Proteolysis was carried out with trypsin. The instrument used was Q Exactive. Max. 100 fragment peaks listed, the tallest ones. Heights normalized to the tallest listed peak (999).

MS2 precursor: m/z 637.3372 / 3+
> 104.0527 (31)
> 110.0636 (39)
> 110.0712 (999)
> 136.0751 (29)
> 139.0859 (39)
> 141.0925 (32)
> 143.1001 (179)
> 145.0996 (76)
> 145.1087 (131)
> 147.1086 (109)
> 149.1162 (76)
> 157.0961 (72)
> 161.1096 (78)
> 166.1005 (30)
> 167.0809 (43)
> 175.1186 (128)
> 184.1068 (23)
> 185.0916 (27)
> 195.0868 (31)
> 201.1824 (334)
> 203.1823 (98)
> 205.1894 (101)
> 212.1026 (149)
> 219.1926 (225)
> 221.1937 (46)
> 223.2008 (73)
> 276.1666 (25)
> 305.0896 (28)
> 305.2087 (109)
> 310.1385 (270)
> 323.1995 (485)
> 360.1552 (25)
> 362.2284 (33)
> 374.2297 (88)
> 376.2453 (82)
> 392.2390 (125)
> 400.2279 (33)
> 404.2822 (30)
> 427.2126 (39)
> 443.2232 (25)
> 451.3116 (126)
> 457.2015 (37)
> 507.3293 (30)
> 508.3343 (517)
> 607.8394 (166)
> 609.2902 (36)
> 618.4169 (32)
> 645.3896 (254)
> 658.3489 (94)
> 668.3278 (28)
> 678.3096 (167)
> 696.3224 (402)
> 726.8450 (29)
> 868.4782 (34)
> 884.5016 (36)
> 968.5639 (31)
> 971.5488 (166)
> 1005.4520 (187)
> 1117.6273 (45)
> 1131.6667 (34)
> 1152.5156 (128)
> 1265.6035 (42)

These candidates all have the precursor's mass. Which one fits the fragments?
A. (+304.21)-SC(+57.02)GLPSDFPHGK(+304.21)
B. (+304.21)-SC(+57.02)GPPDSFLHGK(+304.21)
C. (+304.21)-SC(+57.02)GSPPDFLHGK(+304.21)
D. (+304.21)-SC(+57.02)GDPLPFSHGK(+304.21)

C, that is, (+304.21)-SC(+57.02)GSPPDFLHGK(+304.21). Matches (b and y ions) = 7 for A, 9 for B, 12 for C and 7 for D.

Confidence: firm
Annotation: 110.0712 is Imm-H, 157.0961 is int SP-CO, 167.0809 is int SP-H2O, 185.0916 is int SP, 195.0868 is int HG, 305.0896 is int C(+57.02)GS, 305.2087 is cleaved tag, 310.1385 is int PPD, 323.1995 is y3^2, 392.2390 is b1, 451.3116 is y1, 457.2015 is int PPDF, 508.3343 is y2, 607.8394 is y8^2, 609.2902 is b3, 645.3896 is y3, 668.3278 is a4, 678.3096 is b4-H2O, 696.3224 is b4, 1005.4520 is b7, 1117.6273 is y7, 1152.5156 is b8, 1265.6035 is b9